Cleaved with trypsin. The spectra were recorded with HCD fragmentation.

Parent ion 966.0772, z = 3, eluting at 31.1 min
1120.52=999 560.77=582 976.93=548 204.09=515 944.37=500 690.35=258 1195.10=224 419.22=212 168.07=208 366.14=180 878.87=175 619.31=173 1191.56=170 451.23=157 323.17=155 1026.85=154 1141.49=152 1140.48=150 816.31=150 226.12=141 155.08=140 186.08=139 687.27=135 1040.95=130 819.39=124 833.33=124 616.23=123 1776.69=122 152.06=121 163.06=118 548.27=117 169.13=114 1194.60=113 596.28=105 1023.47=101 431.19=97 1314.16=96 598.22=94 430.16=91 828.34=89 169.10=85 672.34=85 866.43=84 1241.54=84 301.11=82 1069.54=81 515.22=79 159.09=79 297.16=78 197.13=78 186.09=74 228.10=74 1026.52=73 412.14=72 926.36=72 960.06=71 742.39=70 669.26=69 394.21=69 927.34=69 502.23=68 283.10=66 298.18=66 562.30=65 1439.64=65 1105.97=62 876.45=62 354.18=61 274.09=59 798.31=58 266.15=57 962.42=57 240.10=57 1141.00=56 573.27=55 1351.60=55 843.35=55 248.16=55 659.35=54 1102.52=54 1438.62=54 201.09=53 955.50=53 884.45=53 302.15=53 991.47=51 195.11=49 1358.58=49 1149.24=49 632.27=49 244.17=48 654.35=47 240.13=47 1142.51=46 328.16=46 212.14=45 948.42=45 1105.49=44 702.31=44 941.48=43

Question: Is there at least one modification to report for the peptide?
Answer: Yes, specifically carbamidomethylation on C13 and carbamidomethylation on C15.

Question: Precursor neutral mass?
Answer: 2895.210 Da, i.e. (m/z − 1.00728) × 3.

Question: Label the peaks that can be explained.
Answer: 155.08 (internal-PG) | 159.09 (immonium W) | 169.10 (internal-AP) | 169.13 (internal-PV-CO) | 186.09 (internal-GQ) | 197.13 (internal-PV) | 201.09 (internal-AE) | 226.12 (internal-QP) | 248.16 (y2) | 298.18 (internal-PVT) | 301.11 (internal-DGQ) | 302.15 (internal-PGF) | 412.14 (b4-H2O) | 419.22 (y4) | 430.16 (b4) | 431.19 (internal-PGFE) | 502.23 (internal-PGFEA) | 515.22 (internal-QWAE) | 548.27 (y5) | 560.77 (y11++) | 573.27 (internal-PGFEAA) | 596.28 (y12++) | 598.22 (b5-H2O) | 616.23 (b5) | 619.31 (y6) | 669.26 (b6-H2O) | 687.27 (b6) | 690.35 (y7) | 798.31 (b7-H2O) | 816.31 (b7) | 819.39 (y8) | 828.34 (y16++) | 878.87 (y17++) | 926.36 (b8-H2O) | 927.34 (b8-NH3) | 944.37 (b8) | 960.06 (precursor-H2O+++) | 976.93 (y19++) | 1023.47 (y10) | 1040.95 (y20++) | 1102.52 (y11-H2O) | 1120.52 (y11) | 1140.48 (b10) | 1141.00 (y22++) | 1141.49 (b10 isotope) | 1191.56 (y12) | 1241.54 (b11) | 1351.60 (y13) | 1438.62 (y14) | 1439.64 (y14 isotope) | 1776.69 (b16)

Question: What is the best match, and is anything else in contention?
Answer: EDGQWAEQPVTGC[Carbamidomethyl]SC[Carbamidomethyl]APGFEAAEGNTK
Certainty: 99%

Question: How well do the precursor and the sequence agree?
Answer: The theoretical m/z is 966.0765, which gives an error of +0.8 ppm.

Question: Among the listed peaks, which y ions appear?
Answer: y2, y4, y5, y6, y7, y8, y10, y11, y12, y13, y14, y16, y17, y19, y20 and y22.

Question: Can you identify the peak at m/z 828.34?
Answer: Identity of m/z 828.34: y16++ - the last 16 residues (GCSCAPGFEAAEGNTK), charge 2+.

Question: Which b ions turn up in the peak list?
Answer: b4, b5, b6, b7, b8, b10, b11 and b16.